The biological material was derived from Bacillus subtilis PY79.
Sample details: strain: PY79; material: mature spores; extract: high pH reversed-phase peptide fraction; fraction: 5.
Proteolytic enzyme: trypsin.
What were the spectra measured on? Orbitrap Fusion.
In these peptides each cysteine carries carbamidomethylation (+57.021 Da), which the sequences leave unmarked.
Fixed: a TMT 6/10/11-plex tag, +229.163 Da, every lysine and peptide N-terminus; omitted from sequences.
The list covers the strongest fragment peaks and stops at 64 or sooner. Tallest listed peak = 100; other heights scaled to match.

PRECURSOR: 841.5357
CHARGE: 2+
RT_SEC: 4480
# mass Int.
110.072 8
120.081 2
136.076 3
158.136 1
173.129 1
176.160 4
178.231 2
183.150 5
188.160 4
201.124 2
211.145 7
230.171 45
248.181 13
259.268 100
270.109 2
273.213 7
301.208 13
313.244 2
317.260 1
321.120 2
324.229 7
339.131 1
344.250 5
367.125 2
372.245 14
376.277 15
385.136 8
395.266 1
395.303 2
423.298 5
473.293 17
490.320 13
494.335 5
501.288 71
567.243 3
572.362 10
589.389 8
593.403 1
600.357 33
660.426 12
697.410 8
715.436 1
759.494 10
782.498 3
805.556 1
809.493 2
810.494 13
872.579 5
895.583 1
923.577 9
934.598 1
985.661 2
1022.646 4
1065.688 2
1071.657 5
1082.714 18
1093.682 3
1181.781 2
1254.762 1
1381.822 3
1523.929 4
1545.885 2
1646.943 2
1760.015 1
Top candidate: AAEVPIIVAVNK (secure, 99%)
Modifications: only the fixed ones; Molecular formula: C72[13C]8H138N16[15N]2O20; Calculated monoisotopic mass: 1681.0544 Da; Intensity explained: 66%; Neutral mass: 1681.057 Da
Ions assigned: 376.277 (y(1) +K), 490.320 (y(2) +N), 589.389 (y(3) +V), 660.426 (y(4) +A), 759.494 (y(5) +V), 872.579 (y(6) +I), 985.661 (y(7) +I), 1082.714 (y(8) +P), 1181.781 (y(9) +V), 301.208 (b(1) +A), 372.245 (b(2) +A), 501.288 (b(3) +E), 600.357 (b(4) +V), 697.410 (b(5) +P), 810.494 (b(6) +I), 923.577 (b(7) +I), 1022.646 (b(8) +V), 1093.682 (b(9) +A), 572.362 (y(3)-NH3), 1065.688 (y(8)-NH3), 273.213 (a(1)), 344.250 (a(2)), 473.293 (a(3)), 782.498 (a(6)), 895.583 (a(7)), 183.150 (int. PI-CO), 211.145 (int. PI), 324.229 (int. PII), 423.298 (int. VPII), 494.335 (int. PIIVA), 593.403 (int. PIIVAV), 230.171 (cleaved tag)